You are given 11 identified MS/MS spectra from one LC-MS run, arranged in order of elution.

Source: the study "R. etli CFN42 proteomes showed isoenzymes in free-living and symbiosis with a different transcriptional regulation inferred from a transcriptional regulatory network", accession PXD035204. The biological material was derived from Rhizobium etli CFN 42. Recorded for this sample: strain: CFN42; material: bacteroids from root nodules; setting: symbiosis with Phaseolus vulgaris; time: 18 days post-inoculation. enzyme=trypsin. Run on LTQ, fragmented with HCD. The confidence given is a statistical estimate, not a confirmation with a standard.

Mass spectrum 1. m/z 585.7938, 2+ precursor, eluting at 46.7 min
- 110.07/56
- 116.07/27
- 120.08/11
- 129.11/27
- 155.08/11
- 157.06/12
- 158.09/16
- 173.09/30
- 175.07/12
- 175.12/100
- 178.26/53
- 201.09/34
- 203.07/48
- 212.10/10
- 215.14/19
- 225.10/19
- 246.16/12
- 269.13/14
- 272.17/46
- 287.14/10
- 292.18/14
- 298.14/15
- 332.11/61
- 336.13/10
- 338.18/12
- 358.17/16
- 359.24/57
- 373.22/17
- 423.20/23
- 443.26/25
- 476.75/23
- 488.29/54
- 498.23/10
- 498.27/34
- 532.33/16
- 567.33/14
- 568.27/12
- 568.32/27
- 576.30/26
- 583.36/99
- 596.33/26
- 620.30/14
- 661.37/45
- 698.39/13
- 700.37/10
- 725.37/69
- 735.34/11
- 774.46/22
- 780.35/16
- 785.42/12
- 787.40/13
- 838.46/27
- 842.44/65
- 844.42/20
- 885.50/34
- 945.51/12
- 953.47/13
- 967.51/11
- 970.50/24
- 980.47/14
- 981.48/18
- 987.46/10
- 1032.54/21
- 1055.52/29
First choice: AEQGSDPLTPR
How sure: very strong
Could also be: -
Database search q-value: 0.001
Peak annotations: 175.12 y1, 583.36 y5, 842.44 y8, 272.17 y2, 201.09 b2, 173.09 a2, 970.50 y9, 476.75 y9-H2O 2+, 373.22 y3, 158.09 y1-NH3, 780.35 b8-H2O, 292.18 y5 2+, 953.47 y9-NH3, 698.39 y6, 785.42 y7

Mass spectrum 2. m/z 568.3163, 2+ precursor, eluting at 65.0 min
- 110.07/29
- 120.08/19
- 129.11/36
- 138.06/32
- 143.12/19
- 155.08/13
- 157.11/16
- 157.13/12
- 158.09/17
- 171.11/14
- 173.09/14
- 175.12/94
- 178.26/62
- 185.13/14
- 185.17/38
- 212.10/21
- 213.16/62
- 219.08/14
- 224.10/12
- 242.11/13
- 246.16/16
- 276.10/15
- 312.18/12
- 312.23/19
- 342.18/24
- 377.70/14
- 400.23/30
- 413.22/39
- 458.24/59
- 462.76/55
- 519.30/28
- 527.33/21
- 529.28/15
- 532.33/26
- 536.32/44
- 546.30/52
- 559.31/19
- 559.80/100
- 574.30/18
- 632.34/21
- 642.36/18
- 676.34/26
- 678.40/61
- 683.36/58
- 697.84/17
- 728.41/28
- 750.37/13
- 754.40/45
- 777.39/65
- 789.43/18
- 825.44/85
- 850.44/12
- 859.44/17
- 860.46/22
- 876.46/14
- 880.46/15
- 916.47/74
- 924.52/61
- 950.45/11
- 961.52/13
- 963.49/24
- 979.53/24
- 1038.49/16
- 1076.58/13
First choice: RVSDALFATR
How sure: very strong
Could also be: -
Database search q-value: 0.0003
Peak annotations: 559.80 prec-NH3 2+, 175.12 y1, 678.40 y6, 458.24 b4, 979.53 y9, 860.46 b8, 120.08 imm. F, 559.31 prec-H2O 2+, 642.36 b6, 789.43 b7, 158.09 y1-NH3, 157.11 y1-H2O, 529.28 b5, 880.46 y8, 961.52 b9

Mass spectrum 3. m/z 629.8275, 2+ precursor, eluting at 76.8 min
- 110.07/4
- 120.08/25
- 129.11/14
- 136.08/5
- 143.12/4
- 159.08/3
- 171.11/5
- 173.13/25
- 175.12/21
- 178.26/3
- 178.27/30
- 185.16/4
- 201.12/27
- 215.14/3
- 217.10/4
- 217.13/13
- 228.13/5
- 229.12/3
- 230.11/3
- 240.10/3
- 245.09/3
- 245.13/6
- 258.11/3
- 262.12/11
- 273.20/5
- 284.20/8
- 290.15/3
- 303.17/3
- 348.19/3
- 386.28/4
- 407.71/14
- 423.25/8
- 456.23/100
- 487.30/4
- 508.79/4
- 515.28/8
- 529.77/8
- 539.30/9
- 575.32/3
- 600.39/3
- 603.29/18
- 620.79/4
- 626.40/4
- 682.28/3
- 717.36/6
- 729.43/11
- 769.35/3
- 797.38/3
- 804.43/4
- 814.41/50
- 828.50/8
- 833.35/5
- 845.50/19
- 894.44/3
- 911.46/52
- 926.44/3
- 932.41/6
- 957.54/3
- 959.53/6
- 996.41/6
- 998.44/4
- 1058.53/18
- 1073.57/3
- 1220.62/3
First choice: TVFPPGQEVER
How sure: very strong
Could also be: -
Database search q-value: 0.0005
Peak annotations: 456.23 y8 2+, 911.46 y8, 814.41 y7, 201.12 b2, 120.08 imm. F, 173.13 a2, 175.12 y1, 1058.53 y9, 407.71 y7 2+, 217.13 FP-CO internal, 529.77 y9 2+, 717.36 y6, 245.13 FP internal, 348.19 b3, 894.44 y8-NH3, 240.10 QE-H2O internal, 229.12 EV internal, 230.11 QE-CO internal, 797.38 y7-NH3, 258.11 QE internal

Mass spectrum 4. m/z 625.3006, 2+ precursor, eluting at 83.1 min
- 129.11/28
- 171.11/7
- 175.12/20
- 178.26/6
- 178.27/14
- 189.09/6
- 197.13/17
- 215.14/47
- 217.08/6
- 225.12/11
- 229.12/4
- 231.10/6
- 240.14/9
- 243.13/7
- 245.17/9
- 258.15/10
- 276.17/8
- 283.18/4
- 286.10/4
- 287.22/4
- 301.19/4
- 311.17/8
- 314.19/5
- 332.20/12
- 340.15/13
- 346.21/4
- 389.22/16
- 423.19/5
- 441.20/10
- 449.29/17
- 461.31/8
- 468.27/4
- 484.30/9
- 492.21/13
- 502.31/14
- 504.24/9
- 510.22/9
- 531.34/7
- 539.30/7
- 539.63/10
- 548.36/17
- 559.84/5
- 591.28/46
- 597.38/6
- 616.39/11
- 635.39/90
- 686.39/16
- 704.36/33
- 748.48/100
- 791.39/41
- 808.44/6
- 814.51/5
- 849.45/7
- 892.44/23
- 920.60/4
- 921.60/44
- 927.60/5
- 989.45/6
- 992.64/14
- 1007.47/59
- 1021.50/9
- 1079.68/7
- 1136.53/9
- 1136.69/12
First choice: EIDTSLSDVDR
How sure: very strong
Could also be: -
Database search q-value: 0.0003
Peak annotations: 1007.47 y9, 215.14 a2, 591.28 y5, 791.39 y7, 704.36 y6, 892.44 y8, 175.12 y1, 389.22 y3, 340.15 b3-H2O, 225.12 b2-H2O, 441.20 b4-H2O, 504.24 y4, 243.13 b2, 989.45 y9-H2O

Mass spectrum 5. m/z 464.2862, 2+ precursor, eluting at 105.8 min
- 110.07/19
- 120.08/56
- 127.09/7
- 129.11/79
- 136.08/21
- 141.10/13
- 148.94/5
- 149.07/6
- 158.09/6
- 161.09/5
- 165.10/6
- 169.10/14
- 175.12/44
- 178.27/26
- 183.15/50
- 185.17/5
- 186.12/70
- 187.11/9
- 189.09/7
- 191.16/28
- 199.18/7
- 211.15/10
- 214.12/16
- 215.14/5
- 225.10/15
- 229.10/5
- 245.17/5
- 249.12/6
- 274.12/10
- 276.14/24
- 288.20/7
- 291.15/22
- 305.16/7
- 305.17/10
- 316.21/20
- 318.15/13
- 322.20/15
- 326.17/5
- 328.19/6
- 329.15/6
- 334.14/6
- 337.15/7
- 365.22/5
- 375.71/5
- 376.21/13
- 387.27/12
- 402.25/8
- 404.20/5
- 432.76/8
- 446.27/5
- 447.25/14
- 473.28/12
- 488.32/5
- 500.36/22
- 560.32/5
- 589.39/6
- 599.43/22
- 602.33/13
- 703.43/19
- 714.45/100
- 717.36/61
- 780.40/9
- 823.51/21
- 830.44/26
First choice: NVDVLVLR
How sure: very strong
Could also be: -
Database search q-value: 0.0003
Peak annotations: 714.45 y6, 186.12 a2, 175.12 y1, 500.36 y4, 599.43 y5, 214.12 b2, 387.27 y3, 288.20 y2, 158.09 y1-NH3, 329.15 b3, 328.19 DVL internal

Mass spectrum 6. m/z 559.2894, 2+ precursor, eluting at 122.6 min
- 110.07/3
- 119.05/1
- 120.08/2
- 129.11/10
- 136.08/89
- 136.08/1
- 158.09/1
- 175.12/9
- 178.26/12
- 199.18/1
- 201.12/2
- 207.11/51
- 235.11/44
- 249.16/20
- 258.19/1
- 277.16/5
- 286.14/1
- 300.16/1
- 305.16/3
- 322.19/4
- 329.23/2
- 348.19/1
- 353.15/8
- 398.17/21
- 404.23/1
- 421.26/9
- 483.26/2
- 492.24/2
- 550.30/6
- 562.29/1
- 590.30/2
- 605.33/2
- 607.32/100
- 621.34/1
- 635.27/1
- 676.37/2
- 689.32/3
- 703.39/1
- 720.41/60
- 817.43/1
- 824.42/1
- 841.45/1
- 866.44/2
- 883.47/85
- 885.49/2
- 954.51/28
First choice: YAYLGEVFR
How sure: very strong
Could also be: -
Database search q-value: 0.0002
Peak annotations: 607.32 y5, 136.08 imm. Y, 883.47 y7, 720.41 y6, 207.11 a2, 235.11 b2, 954.51 y8, 398.17 b3, 249.16 YL-CO internal, 175.12 y1, 421.26 y3, 550.30 y4, 277.16 YL internal, 322.19 y2, 305.16 y2-NH3, 866.44 y7-NH3, 120.08 imm. F, 590.30 y5-NH3, 286.14 GEV internal, 703.39 y6-NH3, 300.16 LGE internal, 404.23 y3-NH3, 348.19 AYL internal, 158.09 y1-NH3

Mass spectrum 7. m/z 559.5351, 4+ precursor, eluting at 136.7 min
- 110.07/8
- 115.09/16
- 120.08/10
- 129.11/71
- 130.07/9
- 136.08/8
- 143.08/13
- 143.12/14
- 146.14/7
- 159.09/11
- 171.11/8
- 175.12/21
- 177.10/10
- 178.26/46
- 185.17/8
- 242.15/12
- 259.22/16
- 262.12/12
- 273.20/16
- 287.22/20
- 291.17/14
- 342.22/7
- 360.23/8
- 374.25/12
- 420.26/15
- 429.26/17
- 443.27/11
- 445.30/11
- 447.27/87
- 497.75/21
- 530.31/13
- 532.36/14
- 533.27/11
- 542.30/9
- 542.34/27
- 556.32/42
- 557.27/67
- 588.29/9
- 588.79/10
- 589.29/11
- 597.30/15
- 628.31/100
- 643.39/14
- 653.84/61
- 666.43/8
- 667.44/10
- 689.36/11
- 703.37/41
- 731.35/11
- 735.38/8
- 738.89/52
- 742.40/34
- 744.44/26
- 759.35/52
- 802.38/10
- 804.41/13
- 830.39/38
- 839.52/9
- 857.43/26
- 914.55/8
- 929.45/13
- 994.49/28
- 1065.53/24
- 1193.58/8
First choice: RIGDDAMAVLQAHDWPGNIR
How sure: very strong
Could also be: -
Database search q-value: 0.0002
Peak annotations: 628.31 b6, 557.27 b5, 653.84 y11 2+, 759.35 b7, 738.89 y13 2+, 556.32 y5, 703.37 y12 2+, 830.39 b8, 742.40 y6, 994.49 y8, 857.43 y7, 1065.53 y9, 175.12 y1, 497.75 y8 2+, 597.30 y10 2+, 143.12 IG-CO internal, 804.41 y14 2+, 929.45 b9, 242.15 LQ internal, 731.35 a7, 533.27 y9 2+, 159.09 imm. W, 589.29 y10-NH3 2+ iso1, 588.79 y10-NH3 2+, 588.29 y10-H2O 2+, 171.11 IG internal, 110.07 imm. H, 1193.58 y10

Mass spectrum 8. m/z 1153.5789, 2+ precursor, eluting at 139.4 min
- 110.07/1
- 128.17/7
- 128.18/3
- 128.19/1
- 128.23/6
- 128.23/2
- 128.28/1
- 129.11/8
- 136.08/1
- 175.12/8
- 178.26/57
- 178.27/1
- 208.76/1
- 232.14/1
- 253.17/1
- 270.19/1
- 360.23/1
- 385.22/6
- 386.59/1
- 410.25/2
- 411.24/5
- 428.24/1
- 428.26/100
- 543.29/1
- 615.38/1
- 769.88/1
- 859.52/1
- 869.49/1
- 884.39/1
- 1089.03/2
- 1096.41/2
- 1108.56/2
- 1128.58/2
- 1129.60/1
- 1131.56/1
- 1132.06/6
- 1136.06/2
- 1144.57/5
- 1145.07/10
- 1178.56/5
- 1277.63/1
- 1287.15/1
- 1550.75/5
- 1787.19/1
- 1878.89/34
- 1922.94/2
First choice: LRDGNTVLC(+57.02)VWNTAYDPVGR
How sure: very strong
Could also be: -
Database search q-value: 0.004
Peak annotations: 428.26 y4, 1878.89 b16, 1145.07 prec-NH3 2+, 175.12 y1, 385.22 b3, 1144.57 prec-H2O 2+, 1178.56 y10, 411.24 y4-NH3, 1550.75 y13, 410.25 y4-H2O, 1128.58 b10, 136.08 imm. Y, 253.17 b2-NH3, 1277.63 y11, 232.14 y2, 869.49 b8, 543.29 y5, 270.19 b2

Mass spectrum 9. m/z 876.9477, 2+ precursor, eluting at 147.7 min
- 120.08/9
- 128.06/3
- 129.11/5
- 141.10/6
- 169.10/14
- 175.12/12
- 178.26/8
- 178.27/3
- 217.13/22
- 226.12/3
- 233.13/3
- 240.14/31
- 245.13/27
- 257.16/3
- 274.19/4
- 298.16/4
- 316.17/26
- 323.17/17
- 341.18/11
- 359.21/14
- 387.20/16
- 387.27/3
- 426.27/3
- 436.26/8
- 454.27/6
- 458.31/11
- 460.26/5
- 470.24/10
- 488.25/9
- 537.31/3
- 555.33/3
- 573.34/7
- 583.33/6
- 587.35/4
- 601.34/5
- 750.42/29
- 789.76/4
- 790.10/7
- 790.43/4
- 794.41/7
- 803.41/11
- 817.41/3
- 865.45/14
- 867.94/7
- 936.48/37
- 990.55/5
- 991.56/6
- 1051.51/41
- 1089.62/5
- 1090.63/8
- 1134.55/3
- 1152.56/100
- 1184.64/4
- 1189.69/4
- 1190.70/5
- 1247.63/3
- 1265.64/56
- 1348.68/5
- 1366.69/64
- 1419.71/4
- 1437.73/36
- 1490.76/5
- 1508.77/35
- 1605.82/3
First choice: FPAATLTDADYEAIVR
How sure: very strong
Could also be: -
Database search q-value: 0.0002
Peak annotations: 1152.56 y10, 1366.69 y12, 1265.64 y11, 1051.51 y9, 936.48 y8, 1437.73 y13, 1508.77 y14, 240.14 PAA internal, 750.42 y6, 245.13 b2, 316.17 b3, 217.13 a2, 387.20 b4, 865.45 y7, 359.21 a4, 169.10 PA internal, 175.12 y1, 458.31 y4, 341.18 PAAT internal, 803.41 y15 2+, 470.24 b5-H2O, 120.08 imm. F, 488.25 b5, 794.41 y15-H2O 2+, 867.94 prec-H2O 2+, 573.34 a6, 454.27 PAATL internal, 583.33 b6-H2O, 141.10 PA-CO internal, 601.34 b6, 460.26 a5, 1348.68 y12-H2O, 1490.76 y14-H2O, 298.16 b3-H2O, 1419.71 y13-H2O, 274.19 y2, 587.35 y5, 817.41 b8, 1134.55 y10-H2O, 1247.63 y11-H2O, 387.27 y3, 1605.82 y15, 257.16 y2-NH3

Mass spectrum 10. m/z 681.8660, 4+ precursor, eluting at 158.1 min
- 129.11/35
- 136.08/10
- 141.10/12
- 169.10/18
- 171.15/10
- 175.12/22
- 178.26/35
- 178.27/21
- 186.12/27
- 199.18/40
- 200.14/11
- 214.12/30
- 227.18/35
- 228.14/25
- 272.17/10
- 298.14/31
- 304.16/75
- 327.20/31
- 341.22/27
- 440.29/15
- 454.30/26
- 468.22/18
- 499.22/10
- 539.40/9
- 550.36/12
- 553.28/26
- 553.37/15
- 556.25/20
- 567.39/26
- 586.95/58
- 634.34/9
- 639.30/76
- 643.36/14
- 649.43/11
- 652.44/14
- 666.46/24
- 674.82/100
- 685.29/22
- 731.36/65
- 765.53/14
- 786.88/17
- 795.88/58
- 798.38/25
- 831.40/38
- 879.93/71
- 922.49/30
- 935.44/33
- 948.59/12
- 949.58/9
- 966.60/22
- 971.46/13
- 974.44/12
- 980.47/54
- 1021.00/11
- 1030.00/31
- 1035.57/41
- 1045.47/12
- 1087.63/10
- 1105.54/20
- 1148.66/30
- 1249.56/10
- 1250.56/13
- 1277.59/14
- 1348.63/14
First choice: LLLNIVVGGSPAELAGDGIHLEHDER
How sure: very strong
Could also be: -
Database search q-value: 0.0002
Peak annotations: 674.82 y12 2+, 639.30 y11 2+, 304.16 y2, 879.93 y16 2+, 731.36 y13 2+, 586.95 y16 3+, 795.88 y14 2+, 980.47 y19 2+, 199.18 a2, 831.40 y15 2+, 227.18 b2, 935.44 y7, 1030.00 y20 2+, 298.14 PAE internal, 327.20 NIV internal, 214.12 VGG internal, 341.22 LLN internal, 567.39 b5, 553.28 y9 2+, 454.30 b4, 228.14 LN internal, 798.38 y6, 666.46 b6, 966.60 b10, 175.12 y1, 685.29 y5, 1105.54 y9, 556.25 y4, 468.22 y7 2+, 169.10 PA internal, 786.88 y14-H2O 2+, 440.29 LNIV internal, 1277.59 y11, 765.53 b7, 1348.63 y12, 971.46 y19-H2O 2+, 141.10 PA-CO internal, 550.36 b5-NH3, 948.59 b10-H2O, 1021.00 y20-H2O 2+, 649.43 b6-NH3, 200.14 LN-CO internal, 949.58 b10-NH3, 539.40 a5

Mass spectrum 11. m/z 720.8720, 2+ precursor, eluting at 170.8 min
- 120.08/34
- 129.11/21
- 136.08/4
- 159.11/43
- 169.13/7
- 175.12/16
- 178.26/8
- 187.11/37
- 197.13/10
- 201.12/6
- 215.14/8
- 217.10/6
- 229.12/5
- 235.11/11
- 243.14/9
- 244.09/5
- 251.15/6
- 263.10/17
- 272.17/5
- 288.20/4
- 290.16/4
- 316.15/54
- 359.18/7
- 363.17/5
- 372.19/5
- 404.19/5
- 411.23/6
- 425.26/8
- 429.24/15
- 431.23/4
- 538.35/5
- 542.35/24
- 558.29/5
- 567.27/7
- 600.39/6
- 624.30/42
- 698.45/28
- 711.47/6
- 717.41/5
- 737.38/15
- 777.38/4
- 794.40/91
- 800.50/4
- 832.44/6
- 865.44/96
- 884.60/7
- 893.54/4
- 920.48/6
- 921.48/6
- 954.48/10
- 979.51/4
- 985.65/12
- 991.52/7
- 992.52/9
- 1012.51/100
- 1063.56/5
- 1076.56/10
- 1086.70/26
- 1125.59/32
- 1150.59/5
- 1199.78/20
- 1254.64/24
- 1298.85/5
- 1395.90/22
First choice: SVELFAGLGNFMR
How sure: very strong
Could also be: -
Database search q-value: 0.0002
Peak annotations: 1012.51 y9, 865.44 y8, 794.40 y7, 316.15 b3, 159.11 a2, 624.30 y5, 187.11 b2, 120.08 imm. F, 1125.59 y10, 1254.64 y11, 175.12 y1, 737.38 y6, 429.24 b4, 243.14 EL internal, 215.14 EL-CO internal, 567.27 y4, 411.23 b4-H2O, 201.12 VE-CO internal, 558.29 b5-H2O, 229.12 VE internal, 777.38 y7-NH3